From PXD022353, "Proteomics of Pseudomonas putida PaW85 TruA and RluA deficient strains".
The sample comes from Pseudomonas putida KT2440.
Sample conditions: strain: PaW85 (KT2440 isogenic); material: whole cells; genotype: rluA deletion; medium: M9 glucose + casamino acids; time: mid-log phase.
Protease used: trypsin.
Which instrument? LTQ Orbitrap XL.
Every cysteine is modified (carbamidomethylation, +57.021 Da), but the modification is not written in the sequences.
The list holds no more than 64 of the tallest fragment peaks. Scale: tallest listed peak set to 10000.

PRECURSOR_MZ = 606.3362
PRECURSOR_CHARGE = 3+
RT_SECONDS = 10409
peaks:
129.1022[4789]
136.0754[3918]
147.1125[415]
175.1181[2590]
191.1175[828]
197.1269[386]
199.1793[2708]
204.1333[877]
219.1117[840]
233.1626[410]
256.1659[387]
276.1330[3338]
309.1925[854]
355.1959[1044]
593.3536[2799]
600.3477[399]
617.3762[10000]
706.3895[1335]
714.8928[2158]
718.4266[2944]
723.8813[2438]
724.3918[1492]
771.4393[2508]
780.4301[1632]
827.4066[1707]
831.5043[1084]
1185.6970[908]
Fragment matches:
175.12 y1
617.38 y5
309.19 y5++
718.43 y6
831.50 y7
1185.70 y10
593.35 y10++
714.89 y12++
771.44 y13++
276.13 b3
600.35 y5-NH3
706.39 y12-NH3++
197.13 PV internal
355.20 PEK internal
Possible peptides: {"AGFLQDPEKITPVFVR": "90%"}
Molecular formula: C85H133N21O23
Calculated mass: 1815.9883 Da
Precursor mass error: -0.9 ppm
Explained intensity: 59%
Cleavages seen: 7 of 15
Species: Pseudomonas putida
Observed mass: 1815.987 Da